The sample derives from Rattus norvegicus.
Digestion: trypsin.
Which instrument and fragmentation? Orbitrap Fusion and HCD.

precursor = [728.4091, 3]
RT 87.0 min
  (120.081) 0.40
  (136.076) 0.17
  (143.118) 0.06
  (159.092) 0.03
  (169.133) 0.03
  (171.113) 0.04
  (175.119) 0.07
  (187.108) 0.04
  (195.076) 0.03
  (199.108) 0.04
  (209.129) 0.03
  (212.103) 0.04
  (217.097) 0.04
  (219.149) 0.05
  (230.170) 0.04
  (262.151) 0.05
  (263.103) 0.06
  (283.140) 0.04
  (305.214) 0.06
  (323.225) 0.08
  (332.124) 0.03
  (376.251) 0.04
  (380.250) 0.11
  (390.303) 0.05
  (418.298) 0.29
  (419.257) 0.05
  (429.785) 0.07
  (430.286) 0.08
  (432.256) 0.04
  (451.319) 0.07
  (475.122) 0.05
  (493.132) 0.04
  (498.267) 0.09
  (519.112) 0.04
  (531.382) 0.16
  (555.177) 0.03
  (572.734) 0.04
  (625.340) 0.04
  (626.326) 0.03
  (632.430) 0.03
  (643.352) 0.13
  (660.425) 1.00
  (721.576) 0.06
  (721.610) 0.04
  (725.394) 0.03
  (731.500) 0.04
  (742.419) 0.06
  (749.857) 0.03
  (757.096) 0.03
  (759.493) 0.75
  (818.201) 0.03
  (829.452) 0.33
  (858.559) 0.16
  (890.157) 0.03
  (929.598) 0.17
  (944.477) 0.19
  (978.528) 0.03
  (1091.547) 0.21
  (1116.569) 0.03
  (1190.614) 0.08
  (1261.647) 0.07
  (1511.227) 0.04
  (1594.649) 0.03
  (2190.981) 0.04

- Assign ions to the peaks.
  660.425 is b3, 759.493 is b4, 120.081 is Imm-F, 829.452 is y8-CH4SO, 418.298 is b1, 1091.547 is y10-CH4SO, 944.477 is y9-CH4SO, 929.598 is b6, 858.559 is b5, 531.382 is b2, 643.352 is y6-CH4SO, 1190.614 is y11-CH4SO, 175.119 is y1, 1261.647 is y12-CH4SO, 305.214 is cleaved tag, 143.118 is int(VA-CO), 742.419 is y7-CH4SO, 263.103 is int(FD), 390.303 is a1, 262.151 is y2, 432.256 is y4, 171.113 is int(VA), 731.500 is a4, 187.108 is int(SV), 632.430 is a3

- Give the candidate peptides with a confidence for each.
  (+304.21)-ILEVVAVFDSVQM(+15.99)AVSR, 0.99

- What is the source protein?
  Diacylglycerol kinase (Dgkh, D3ZSZ6), residues 1063 to 1079 (not unique: other genes encoding it, 1).